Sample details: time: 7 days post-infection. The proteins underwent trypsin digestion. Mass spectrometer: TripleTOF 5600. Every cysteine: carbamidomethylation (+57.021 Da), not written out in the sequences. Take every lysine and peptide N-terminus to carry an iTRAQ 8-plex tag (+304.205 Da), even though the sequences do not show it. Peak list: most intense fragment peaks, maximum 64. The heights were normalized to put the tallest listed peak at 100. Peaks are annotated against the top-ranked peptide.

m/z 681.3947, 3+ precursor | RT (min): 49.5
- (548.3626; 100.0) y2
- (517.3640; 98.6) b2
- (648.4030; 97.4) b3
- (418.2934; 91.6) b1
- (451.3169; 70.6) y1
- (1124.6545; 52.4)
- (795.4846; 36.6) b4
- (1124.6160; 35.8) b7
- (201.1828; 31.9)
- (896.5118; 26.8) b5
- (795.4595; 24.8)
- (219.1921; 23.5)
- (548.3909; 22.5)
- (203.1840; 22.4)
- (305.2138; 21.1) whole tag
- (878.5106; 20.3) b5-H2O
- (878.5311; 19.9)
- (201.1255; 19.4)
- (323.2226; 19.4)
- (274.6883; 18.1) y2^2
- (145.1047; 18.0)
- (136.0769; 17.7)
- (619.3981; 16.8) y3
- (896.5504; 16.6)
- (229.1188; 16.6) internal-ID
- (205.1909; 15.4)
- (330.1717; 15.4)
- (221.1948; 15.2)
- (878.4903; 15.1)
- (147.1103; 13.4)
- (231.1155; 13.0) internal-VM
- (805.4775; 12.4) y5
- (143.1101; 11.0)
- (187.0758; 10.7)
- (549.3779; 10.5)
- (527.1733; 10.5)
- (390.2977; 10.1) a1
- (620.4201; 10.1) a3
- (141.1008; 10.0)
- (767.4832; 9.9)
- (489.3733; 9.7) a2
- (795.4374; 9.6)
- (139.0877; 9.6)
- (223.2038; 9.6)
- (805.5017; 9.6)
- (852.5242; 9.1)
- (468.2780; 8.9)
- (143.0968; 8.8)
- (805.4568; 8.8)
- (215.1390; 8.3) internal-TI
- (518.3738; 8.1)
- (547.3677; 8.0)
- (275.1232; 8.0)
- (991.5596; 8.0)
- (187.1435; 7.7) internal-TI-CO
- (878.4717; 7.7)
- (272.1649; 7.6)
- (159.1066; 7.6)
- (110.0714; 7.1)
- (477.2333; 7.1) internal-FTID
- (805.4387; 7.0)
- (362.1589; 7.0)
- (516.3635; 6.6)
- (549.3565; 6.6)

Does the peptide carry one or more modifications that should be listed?
The answer is no.

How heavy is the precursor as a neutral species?
Take the m/z, subtract 1.00728, multiply what remains by 3, and you get 2041.162 Da.

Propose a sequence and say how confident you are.
IVMFTIDIGEAPK
Posterior probability: 0.99

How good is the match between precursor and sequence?
Expected m/z 681.3987; deviation -5.9 ppm.

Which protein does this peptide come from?
GOLD domain-containing protein (TMED2, A0ABI7ZMR5), residues 105 to 117.